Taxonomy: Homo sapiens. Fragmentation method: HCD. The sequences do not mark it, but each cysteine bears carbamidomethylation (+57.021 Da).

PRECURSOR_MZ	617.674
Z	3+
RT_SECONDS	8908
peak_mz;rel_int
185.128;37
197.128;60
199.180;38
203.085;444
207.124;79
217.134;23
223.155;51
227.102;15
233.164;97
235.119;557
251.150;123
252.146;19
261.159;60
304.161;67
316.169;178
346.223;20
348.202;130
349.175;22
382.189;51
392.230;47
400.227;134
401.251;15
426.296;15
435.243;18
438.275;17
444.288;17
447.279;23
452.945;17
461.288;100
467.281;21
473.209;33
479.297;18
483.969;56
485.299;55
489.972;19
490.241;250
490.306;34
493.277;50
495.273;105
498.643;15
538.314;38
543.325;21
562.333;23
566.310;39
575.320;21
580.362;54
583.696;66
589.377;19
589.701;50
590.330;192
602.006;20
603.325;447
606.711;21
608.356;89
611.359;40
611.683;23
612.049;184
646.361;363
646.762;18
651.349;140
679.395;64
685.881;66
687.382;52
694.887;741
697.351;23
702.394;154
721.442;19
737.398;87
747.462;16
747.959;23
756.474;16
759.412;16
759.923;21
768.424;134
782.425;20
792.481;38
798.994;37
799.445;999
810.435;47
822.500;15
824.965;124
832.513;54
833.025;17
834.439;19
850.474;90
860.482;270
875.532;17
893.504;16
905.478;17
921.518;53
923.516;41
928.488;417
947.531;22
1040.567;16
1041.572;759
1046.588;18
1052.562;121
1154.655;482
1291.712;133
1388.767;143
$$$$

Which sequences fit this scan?
MALFPHLLQ[+0.9840]PVLWER, 99%

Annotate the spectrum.
  185.128 internal AL
  197.128 internal PV
  203.085 b_2
  207.124 internal PH-CO
  223.155 internal HL-CO
  227.102 internal Q[+0.9840]P
  233.164 internal LF-CO
  235.119 internal PH
  251.150 internal HL
  261.159 internal LF
  304.161 y_2
  316.169 b_3
  348.202 internal PHL
  349.175 b_6++
  382.189 internal FPH
  400.227 y_6++
  461.288 internal PHLL
  490.241 y_3
  493.277 internal HLLQ[+0.9840]
  495.273 internal LFPH
  566.310 b_10-H2O++
  590.330 internal PHLLQ[+0.9840]
  603.325 y_4
  646.361 y_10++
  685.881 y_11-H2O++
  687.382 internal PHLLQ[+0.9840]P
  694.887 y_11++
  697.351 b_6
  702.394 y_5
  759.412 y_12-H2O++
  768.424 y_12++
  782.425 y_6-NH3
  799.445 y_6
  810.435 b_7
  824.965 y_13++
  860.482 y_14++
  923.516 b_8
  928.488 y_7
  1041.572 y_8
  1052.562 b_9
  1154.655 y_9
  1291.712 y_10
  1388.767 y_11

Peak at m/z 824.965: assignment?
The peak at m/z 824.965 is y_13++: the last 13 residues (LFPHLLQPVLWER), charge 2+.

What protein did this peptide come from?
Exportin-2 (CSE1L, P55060), residues 683 to 697.

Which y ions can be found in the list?
y2, y3, y4, y5, y6, y7, y8, y9, y10, y11, y12, y13 and y14.

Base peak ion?
mz=799.445; ion=y_6; description=the last 6 residues (PVLWER), charge 1+